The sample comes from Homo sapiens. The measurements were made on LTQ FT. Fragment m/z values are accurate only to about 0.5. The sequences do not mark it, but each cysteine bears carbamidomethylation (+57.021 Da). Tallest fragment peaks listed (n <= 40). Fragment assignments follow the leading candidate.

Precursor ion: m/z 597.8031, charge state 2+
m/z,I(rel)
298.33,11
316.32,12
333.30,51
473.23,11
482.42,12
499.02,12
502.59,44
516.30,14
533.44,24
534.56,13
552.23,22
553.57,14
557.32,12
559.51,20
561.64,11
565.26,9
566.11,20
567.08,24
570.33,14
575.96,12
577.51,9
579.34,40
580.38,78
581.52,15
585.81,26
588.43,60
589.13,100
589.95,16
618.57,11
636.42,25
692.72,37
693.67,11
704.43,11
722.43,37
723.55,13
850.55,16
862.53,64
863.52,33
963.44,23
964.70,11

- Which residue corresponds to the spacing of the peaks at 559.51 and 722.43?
  Gap: 162.92 | Match: tyrosine (Y) | Residue mass: 163.06

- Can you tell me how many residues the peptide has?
  Residue count: 9.

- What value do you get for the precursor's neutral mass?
  Result 1193.592 Da; calc: (m/z − 1.00728) × 2.

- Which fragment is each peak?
  333.30: y2 +WK | 559.51: y4 +PE | 722.43: y5 +Y | 850.55: y6 +K | 482.42: y7^2 +L | 636.42: b5 | 862.53: b7 +PE | 704.43: y5-H2O | 589.13: precursor-H2O^2 | 723.55: y5 13C | 863.52: b7 13C

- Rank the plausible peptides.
  ACLKYPEWK (prob. 99%)

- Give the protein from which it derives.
  START domain-containing protein 10 (STARD10, Q9Y365), residues 218 to 226.

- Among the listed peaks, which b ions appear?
  b5 and b7.